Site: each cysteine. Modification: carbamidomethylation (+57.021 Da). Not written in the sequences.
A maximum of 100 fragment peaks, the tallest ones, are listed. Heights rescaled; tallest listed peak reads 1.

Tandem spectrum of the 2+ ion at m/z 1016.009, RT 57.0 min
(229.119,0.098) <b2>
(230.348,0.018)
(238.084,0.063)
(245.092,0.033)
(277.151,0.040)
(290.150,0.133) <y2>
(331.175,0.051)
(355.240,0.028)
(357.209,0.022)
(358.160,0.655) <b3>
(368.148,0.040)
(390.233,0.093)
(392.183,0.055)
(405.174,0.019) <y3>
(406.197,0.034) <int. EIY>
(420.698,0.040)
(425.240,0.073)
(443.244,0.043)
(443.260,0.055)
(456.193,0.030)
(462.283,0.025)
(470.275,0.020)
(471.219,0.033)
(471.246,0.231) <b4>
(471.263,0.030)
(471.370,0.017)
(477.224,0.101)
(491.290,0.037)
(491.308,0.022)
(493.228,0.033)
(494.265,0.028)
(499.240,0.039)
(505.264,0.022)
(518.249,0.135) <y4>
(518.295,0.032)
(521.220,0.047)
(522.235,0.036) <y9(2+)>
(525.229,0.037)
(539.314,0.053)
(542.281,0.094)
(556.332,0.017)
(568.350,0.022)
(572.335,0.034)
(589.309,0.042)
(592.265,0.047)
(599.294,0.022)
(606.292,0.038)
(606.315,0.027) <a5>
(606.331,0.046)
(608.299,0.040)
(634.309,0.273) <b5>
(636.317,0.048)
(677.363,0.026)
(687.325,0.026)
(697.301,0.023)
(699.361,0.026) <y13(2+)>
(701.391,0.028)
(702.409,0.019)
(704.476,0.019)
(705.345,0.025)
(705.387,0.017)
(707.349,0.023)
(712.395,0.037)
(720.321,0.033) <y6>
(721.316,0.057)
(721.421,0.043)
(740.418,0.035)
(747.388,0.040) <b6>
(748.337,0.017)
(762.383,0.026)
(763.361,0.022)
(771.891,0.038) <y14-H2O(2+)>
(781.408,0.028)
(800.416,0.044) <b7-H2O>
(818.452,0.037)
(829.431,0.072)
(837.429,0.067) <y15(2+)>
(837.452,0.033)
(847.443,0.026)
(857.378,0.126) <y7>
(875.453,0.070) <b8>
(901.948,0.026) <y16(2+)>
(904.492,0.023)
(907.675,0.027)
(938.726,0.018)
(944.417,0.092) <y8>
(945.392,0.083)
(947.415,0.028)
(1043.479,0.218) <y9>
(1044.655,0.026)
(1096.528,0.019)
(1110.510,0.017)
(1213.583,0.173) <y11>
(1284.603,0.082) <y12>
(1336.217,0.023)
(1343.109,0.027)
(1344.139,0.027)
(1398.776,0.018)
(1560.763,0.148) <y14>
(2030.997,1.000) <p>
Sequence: LDEIYIAGLVSHSDLDDR
Match confidence: near certain
Formula: C88H139N23O32
Monoisotopic mass: 2029.9956 Da
Residues the ladder does not order: L1-D2, S13-D14, D17-R18

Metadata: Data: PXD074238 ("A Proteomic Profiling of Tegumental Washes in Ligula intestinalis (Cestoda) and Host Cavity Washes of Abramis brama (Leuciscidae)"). Recorded for this sample: extract: PBS wash with protease inhibitors. Peptides were produced with trypsin as the protease. Recorded on timsTOF Pro.